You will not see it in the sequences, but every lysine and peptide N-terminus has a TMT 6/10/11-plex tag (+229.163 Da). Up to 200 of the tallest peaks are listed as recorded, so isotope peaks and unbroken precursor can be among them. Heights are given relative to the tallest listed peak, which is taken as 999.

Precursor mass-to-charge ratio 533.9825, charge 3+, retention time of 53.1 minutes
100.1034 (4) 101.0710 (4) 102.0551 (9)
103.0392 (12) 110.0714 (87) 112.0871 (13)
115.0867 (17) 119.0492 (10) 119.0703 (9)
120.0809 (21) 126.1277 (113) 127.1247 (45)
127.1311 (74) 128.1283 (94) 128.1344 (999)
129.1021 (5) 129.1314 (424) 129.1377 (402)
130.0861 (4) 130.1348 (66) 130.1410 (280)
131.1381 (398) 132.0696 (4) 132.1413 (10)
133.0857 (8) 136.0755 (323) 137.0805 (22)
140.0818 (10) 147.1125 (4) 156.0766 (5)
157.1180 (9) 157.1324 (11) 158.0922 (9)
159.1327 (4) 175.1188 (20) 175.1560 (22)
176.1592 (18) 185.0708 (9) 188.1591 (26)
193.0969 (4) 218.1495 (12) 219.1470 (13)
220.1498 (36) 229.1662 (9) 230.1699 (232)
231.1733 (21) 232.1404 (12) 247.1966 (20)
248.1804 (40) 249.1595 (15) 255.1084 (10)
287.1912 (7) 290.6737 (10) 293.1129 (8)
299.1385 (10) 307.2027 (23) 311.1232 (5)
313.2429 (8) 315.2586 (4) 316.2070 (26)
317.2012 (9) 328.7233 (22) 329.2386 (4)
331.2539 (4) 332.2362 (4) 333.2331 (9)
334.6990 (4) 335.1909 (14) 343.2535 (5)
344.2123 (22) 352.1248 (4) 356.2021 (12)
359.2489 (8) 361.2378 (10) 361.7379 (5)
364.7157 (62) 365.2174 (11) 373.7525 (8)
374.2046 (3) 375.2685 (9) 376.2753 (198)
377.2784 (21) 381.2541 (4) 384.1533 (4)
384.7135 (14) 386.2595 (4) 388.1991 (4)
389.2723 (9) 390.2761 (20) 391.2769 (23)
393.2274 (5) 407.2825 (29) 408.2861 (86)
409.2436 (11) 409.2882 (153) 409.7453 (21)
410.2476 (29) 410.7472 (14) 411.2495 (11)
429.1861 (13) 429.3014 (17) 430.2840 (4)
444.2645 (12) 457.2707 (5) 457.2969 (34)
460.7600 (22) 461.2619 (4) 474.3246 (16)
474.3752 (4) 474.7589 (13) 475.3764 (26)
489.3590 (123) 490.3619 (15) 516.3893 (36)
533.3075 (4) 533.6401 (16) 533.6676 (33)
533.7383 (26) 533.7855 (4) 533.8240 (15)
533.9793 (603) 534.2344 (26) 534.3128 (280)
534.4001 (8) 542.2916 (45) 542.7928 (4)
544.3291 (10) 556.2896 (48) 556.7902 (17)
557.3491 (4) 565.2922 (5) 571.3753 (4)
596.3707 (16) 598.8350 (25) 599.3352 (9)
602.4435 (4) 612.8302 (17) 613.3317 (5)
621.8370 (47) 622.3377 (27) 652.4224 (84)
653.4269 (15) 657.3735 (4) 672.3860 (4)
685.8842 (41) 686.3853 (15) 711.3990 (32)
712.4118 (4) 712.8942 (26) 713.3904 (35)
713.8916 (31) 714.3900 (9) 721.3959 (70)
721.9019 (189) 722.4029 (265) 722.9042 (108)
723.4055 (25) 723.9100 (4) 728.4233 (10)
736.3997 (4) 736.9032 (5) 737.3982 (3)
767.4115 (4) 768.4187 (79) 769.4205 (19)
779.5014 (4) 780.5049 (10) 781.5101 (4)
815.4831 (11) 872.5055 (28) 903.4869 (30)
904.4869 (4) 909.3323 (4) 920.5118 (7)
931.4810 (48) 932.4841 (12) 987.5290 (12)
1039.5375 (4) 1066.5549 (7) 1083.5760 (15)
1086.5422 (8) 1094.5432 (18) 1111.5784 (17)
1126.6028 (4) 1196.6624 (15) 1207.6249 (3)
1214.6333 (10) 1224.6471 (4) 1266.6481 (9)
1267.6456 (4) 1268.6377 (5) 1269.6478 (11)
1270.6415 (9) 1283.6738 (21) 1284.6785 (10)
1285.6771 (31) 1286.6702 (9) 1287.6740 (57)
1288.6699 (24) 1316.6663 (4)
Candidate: GGLRDGYYIK, 0.99
Calculated monoisotopic mass: 1598.9186 Da | Intensity explained: 67% | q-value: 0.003 | Source protein: GTP-binding nuclear protein Ran (P38545) | Taxon: Plasmodium falciparum
Fragment matches: 112.0871 (imm R-17), 126.1277 (tag reporter), 127.1247 (tag reporter), 127.1311 (tag reporter), 128.1283 (tag reporter), 128.1344 (tag reporter), 129.1314 (tag reporter), 129.1377 (tag reporter), 130.1348 (tag reporter), 130.1410 (tag reporter), 131.1381 (tag reporter), 132.1413 (tag reporter iso1), 136.0755 (imm Y), 137.0805 (imm Y iso1), 230.1699 (whole tag), 231.1733 (whole tag iso1), 287.1912 (b1), 307.2027 (b4^2), 344.2123 (b2), 356.2021 (b5-17^2), 359.2489 (y1-17), 364.7157 (b5^2), 365.2174 (b5^2 iso1), 376.2753 (y1), 377.2784 (y1 iso1), 384.1533 (internal GYY), 384.7135 (b6-17^2), 393.2274 (b6^2), 429.3014 (a3), 457.2969 (b3), 474.7589 (b7^2), 489.3590 (y2), 490.3619 (y2 iso1), 533.9793 (prec^3), 534.3128 (prec^3 iso1), 556.2896 (b8^2), 556.7902 (b8^2 iso1), 596.3707 (b4-17), 612.8302 (b9^2), 613.3317 (b9^2 iso1), 652.4224 (y3), 653.4269 (y3 iso1), 657.3735 (y9^2), 711.3990 (b5-17), 728.4233 (b5), 768.4187 (b6-17), 769.4205 (b6-17 iso1), 815.4831 (y4), 872.5055 (y5), 931.4810 (b7-17), 932.4841 (b7-17 iso1), 987.5290 (y6), 1083.5760 (a8), 1094.5432 (b8-17), 1111.5784 (b8), 1126.6028 (y7-17), 1196.6624 (a9), 1207.6249 (b9-17), 1224.6471 (b9)

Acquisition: The sample is from Plasmodium falciparum. The study characterises the rhoptry protein ARO and its interacting protein AIP in Plasmodium falciparum and their role in red blood cell invasion. Proximity biotinylation (DiQ-BioID) was used: parasites expressing PfAIP-2xFKBP-GFP and a mCherry-FRB-BirA* ligase were split into rapalog-treated and untreated cultures, biotinylated proteins were enriched and compared by TMT labelling. Sample details: material: schizont-infected erythrocytes; genotype: PfAIP-2xFKBP-GFP with mCherry-FRB-BirA* ligase; extract: streptavidin enrichment of biotinylated proteins; method: TMT labelling, nanoLC-MS/MS Q Exactive Plus, positive DDA; mixed samples: rapalog-treated and untreated. Proteins were digested with trypsin.